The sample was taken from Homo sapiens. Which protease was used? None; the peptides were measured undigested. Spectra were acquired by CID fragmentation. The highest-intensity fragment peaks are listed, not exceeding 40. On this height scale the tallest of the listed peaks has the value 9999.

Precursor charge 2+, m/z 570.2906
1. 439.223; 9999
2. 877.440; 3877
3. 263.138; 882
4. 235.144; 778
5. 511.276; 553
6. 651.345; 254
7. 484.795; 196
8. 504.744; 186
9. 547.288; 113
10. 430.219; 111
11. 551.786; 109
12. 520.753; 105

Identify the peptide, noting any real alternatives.
VYPESFREL (near certain)

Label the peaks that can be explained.
651.345 is y5, 877.440 is y7, 439.223 is y7(2+), 520.753 is y8(2+), 263.138 is b2, 504.744 is b8(2+), 547.288 is y4-NH3, 430.219 is y7-H2O(2+), 235.144 is a2

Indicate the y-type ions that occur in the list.
y5, y7 and y8.

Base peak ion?
m/z 439.223 is y7(2+): the last 7 residues (PESFREL), charge 2+.

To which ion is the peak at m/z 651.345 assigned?
m/z 651.345 is labelled y5, which refers to the last 5 residues (SFREL), charge 1+.